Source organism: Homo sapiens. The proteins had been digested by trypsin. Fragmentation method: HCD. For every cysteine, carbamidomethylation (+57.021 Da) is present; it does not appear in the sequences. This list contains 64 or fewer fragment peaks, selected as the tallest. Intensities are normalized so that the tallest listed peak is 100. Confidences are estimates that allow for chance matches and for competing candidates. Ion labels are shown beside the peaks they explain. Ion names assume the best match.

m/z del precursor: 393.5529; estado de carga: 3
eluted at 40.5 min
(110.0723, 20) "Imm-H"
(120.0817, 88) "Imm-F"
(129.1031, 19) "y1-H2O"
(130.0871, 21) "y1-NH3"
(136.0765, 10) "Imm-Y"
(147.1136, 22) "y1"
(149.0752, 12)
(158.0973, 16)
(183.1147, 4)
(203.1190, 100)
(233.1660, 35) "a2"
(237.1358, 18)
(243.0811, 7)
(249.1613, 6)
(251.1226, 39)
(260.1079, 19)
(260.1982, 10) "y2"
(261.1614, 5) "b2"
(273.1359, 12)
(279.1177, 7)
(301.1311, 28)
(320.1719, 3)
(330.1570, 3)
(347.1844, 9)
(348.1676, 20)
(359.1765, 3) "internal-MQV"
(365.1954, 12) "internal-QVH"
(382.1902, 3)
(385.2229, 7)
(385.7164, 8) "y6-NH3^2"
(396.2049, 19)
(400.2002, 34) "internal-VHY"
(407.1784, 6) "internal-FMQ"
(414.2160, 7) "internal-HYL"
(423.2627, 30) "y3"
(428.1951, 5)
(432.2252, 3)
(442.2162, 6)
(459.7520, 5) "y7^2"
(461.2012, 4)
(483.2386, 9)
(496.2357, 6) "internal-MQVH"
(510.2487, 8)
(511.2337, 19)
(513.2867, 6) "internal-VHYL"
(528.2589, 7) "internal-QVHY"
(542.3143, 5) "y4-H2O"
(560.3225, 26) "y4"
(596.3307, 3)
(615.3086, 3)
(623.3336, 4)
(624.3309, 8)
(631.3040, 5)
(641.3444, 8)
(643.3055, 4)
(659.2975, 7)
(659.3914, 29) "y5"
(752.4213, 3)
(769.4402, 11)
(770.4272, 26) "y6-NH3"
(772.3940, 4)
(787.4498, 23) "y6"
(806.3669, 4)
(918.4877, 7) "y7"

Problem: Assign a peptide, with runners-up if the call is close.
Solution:
  IFMQVHYLK - 0.99